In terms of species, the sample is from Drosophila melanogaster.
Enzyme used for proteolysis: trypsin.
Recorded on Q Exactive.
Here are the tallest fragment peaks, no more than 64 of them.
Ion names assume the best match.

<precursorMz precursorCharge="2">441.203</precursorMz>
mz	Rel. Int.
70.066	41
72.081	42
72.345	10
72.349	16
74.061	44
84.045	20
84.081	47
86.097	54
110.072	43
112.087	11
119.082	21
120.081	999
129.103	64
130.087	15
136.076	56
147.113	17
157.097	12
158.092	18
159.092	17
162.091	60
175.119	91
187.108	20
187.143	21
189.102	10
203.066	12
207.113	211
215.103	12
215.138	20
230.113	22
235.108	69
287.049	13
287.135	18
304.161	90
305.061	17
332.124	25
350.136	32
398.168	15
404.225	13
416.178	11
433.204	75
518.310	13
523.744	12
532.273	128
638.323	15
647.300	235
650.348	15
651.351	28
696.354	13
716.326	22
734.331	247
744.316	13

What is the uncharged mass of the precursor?
880.391 Da, calculated as (m/z − 1.00728) × 2.

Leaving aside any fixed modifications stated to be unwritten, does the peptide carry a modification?
None.

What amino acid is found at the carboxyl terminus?
R = arginine.

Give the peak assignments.
175.12 y1 +R
304.16 y2 +E
433.20 y3 +E
532.27 y4 +V
647.30 y5 +D
734.33 y6 +S
235.11 b2 +FS
350.14 b3 +D
158.09 y1-NH3
287.14 y2-NH3
416.18 y3-NH3
716.33 y6-H2O
332.12 b3-H2O
207.11 a2
187.11 DV-CO internal
203.07 SD internal
215.10 DV internal
72.08 imm V
84.05 imm E-H2O
112.09 imm R-NH3
120.08 imm F

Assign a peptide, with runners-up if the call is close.
FSDVEER [confident, 99%]

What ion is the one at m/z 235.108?
The ion b2 gives the peak at m/z 235.108; it corresponds to the first 2 residues (FS), charge 1+.

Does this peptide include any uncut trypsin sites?
None were missed.

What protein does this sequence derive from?
Zinc finger Ran-binding domain-containing protein 2 (Dmel\CG3732, Q9W230), residues 128 to 134.

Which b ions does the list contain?
b2 and b3.